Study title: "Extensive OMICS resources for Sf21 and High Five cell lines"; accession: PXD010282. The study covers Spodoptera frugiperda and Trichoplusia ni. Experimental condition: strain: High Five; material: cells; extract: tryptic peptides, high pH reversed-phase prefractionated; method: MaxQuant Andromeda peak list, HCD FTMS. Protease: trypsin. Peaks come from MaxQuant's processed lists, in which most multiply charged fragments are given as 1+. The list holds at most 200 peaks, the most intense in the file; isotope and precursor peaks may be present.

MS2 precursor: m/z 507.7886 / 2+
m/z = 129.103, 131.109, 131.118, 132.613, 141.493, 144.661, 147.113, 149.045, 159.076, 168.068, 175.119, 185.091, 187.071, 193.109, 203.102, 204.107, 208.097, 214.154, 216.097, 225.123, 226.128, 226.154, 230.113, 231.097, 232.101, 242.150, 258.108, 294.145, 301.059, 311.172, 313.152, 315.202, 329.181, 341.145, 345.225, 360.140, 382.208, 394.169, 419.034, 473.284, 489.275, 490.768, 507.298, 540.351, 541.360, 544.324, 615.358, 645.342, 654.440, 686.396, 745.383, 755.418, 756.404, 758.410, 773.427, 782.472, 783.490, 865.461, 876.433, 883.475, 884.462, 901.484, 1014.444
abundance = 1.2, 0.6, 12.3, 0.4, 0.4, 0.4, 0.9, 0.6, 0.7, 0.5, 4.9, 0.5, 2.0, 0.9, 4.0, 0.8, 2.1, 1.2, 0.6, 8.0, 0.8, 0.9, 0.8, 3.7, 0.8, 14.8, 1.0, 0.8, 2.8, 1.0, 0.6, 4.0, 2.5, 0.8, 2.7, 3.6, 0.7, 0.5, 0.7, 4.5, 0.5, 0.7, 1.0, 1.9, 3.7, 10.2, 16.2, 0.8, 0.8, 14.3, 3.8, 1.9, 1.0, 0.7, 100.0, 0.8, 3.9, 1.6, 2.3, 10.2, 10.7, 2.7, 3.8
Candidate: LQSAAAQAVR
Chance of being right: 0.99
Could also be: none in contention
Precursor mass error: +0.8 ppm | Share of listed intensity explained: 74% | Protein: E3 SUMO-protein ligase RanBP2-like (LOC113492734, A0A7E5VD10) | Protein's organism: Trichoplusia ni | Measured neutral mass: 1013.563 Da | Residues the ladder does not order: A8-V9
Assignments:
y1 +R 175.119
y3 +AV 345.225
y4 +Q 473.284
y5 +A 544.324
y6 +A 615.358
y7 +A 686.396
y8 +S 773.427
y9 +Q 901.484
b2 +LQ 242.150
b3 +S 329.181
y8-H2O 755.418
y8-NH3 756.404
y9-H2O 883.475
y9-NH3 884.462
b2-NH3 225.123
b3-H2O 311.172
b4-H2O 382.208
a2 214.154
internal SA 159.076
internal QS 216.097
internal SAA 230.113
b2-NH3 isotope 226.128